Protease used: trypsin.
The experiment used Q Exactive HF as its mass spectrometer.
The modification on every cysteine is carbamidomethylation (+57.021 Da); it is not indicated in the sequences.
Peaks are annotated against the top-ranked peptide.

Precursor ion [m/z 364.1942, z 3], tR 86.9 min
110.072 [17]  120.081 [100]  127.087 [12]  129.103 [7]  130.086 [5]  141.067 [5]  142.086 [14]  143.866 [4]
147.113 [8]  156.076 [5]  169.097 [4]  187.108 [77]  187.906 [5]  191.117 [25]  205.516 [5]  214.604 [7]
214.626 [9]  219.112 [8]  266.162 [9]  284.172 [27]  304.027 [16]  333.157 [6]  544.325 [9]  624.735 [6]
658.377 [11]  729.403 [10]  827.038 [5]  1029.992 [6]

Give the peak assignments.
  147.11 y1+ +K
  284.17 y2+ +H
  544.33 y4+ +FI
  729.40 y6+ +AN
  129.10 y1-H2O+
  130.09 y1-NH3+
  266.16 y2-H2O+
  187.11 a2+
  191.12 internal FA-CO
  219.11 internal FA
  333.16 internal FAN
  110.07 imm(H)
  120.08 imm(F)

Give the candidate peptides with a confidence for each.
DVFANFIHK (0.99)

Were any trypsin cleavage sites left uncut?
Zero.

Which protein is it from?
Transcriptional activator (flgR, A0AAI8MMB7), residues 176 to 184.

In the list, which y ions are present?
y1, y2, y4 and y6.

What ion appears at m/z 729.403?
The peak at m/z 729.403 is assigned to y6+, which represents the last 6 residues (ANFIHK), charge 1+.